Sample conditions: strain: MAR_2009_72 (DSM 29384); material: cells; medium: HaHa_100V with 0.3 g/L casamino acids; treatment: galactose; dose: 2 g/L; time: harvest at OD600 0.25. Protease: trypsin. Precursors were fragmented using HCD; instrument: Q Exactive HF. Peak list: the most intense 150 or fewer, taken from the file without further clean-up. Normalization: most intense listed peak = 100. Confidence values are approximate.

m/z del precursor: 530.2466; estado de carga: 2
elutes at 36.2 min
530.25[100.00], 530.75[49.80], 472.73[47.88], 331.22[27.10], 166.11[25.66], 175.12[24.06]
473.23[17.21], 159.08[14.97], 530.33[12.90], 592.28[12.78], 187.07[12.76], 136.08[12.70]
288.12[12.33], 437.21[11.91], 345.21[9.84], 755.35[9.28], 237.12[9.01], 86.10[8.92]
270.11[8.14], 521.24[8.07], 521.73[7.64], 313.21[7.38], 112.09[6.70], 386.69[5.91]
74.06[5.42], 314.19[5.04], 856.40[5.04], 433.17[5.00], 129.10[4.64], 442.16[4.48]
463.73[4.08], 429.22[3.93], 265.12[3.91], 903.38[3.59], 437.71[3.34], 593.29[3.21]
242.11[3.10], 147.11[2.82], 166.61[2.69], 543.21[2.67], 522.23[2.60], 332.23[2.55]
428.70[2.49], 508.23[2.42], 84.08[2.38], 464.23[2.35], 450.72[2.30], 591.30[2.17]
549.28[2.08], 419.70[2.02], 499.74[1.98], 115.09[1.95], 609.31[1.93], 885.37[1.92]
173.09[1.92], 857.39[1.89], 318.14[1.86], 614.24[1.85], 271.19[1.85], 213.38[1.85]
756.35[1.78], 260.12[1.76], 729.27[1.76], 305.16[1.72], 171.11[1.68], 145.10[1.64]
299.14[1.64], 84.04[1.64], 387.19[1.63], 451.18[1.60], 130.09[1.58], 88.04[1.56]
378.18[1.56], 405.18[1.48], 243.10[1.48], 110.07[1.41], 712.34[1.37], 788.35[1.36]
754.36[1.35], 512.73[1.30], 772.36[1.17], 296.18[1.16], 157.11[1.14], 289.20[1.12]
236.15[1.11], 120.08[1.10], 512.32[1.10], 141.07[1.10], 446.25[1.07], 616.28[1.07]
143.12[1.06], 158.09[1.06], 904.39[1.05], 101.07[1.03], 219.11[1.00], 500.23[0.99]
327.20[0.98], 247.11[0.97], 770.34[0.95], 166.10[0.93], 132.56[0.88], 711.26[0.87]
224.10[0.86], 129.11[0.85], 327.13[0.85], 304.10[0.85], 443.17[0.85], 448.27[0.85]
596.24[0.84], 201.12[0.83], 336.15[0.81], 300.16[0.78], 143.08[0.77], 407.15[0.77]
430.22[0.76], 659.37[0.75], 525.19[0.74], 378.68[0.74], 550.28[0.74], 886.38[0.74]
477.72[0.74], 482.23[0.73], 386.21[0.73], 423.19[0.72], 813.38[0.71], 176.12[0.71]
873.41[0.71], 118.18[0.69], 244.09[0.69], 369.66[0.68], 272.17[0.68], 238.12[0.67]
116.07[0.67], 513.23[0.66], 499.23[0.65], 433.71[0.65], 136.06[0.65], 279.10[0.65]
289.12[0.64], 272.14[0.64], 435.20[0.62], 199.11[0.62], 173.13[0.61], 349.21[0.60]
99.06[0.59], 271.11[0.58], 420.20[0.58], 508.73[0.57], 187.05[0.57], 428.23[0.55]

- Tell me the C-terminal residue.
  Arginine (R)

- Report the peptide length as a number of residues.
  It has 8 residues.

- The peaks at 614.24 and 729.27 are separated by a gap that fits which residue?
  Spacing 115.03 -> aspartate (D), residue mass 115.03.

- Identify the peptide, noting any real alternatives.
  DATYYDRR, 0.99

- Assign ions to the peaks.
  74.06  immonium T
88.04  a1
112.09  immonium R-NH3
129.11  immonium R
136.08  immonium Y
145.10  int. AT-CO
157.11  y1-H2O
158.09  y1-NH3
159.08  a2
173.09  int. AT
175.12  y1
176.12  y1 iso1
187.07  b2
237.12  int. TY-CO
238.12  int. TY-CO iso1
247.11  int. TY-H2O
260.12  a3
265.12  int. TY
270.11  b3-H2O
271.11  b3-H2O iso1
272.14  int. DR
279.10  int. YD
288.12  b3
289.12  b3 iso1
299.14  int. YY-CO
305.16  y4^2
313.21  y2-H2O
314.19  y2-NH3
318.14  int. ATY-H2O
327.13  int. YY
331.22  y2
332.23  y2 iso1
336.15  int. ATY
378.18  y5-NH3^2
378.68  y5-NH3^2 iso1
386.69  y5^2
387.19  y5^2 iso1
423.19  a4
428.23  y3-H2O
428.70  y6-NH3^2
429.22  y3-NH3
430.22  y3-NH3 iso1
433.17  b4-H2O
435.20  int. YDR
437.21  y6^2
437.71  y6^2 iso1
442.16  int. YYD
443.17  int. YYD iso1
446.25  y3
451.18  b4
463.73  y7-H2O^2
464.23  y7-H2O^2 iso1
472.73  y7^2
473.23  y7^2 iso1
521.24  precursor-H2O^2
521.73  precursor-NH3^2
522.23  precursor-NH3^2 iso1
530.25  precursor^2
530.75  precursor^2 iso1
543.21  int. TYYD
591.30  y4-H2O
592.28  y4-NH3
593.29  y4-NH3 iso1
596.24  b5-H2O
609.31  y4
614.24  b5
711.26  b6-H2O
729.27  b6
754.36  y5-H2O
755.35  y5-NH3
756.35  y5-NH3 iso1
856.40  y6-NH3
873.41  y6
885.37  b7
886.38  b7 iso1

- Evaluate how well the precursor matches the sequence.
  By calculation the m/z is 530.2463, which means an error of +0.5 ppm.

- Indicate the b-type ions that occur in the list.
  b2, b3, b4, b5, b6 and b7.

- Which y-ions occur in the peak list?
  y1, y2, y3, y4, y5, y6 and y7.

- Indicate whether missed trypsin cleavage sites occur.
  1; cleavage was missed after R7.